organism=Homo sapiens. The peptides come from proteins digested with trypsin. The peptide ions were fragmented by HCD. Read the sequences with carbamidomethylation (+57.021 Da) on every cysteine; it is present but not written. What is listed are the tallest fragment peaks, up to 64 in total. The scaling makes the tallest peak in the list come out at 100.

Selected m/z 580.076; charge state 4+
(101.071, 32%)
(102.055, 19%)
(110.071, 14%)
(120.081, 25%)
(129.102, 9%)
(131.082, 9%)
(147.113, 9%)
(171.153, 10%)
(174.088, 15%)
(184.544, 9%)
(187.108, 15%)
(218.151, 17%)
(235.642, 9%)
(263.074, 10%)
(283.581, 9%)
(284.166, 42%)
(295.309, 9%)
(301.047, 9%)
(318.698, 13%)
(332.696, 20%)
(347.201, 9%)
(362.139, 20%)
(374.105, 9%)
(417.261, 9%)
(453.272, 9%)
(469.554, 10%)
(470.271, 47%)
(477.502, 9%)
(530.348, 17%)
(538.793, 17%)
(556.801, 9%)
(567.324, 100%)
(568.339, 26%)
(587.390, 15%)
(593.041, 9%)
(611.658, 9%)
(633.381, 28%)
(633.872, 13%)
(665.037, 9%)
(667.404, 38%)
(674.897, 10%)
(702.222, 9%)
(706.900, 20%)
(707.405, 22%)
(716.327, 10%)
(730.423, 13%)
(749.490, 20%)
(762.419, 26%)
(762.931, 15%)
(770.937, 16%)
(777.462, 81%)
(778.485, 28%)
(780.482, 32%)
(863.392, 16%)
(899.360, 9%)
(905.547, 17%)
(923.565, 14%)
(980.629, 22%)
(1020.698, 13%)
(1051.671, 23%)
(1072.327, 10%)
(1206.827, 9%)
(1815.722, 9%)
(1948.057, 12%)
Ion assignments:
147.113,y1 +K
417.261,y3 +NR
530.348,y4 +L
667.404,y5 +H
780.482,y6 +L
633.381,y11 2+
706.900,y12 2+ +M(ox)
770.937,y13 2+ +Q
470.271,b4
235.642,b4 2+
567.324,b5 +P
284.166,b5 2+
332.696,b6 2+ +P
777.462,b7 +L
453.272,b8 2+ +Q
129.102,y1-H2O
674.897,y12-CH4SO 2+
762.419,y13-NH3 2+
171.153,a2
263.074,internal M(ox)D
362.139,internal M(ox)DV
101.071,Imm-Q
110.071,Imm-H
707.405,y12 2+ isotope
Top hit: VVRDPPLQM(ox)DVASILHLNRK, very high
Modified residues: oxidation on M9; Elemental formula: C101H173N31O29S; Monoisotopic mass: 2316.2736 Da; Share of listed intensity explained: 54%; Bonds covered: 11 of 19; Source protein: Pappalysin-1 (PAPPA, Q13219); Location: 888-907; Species: Homo sapiens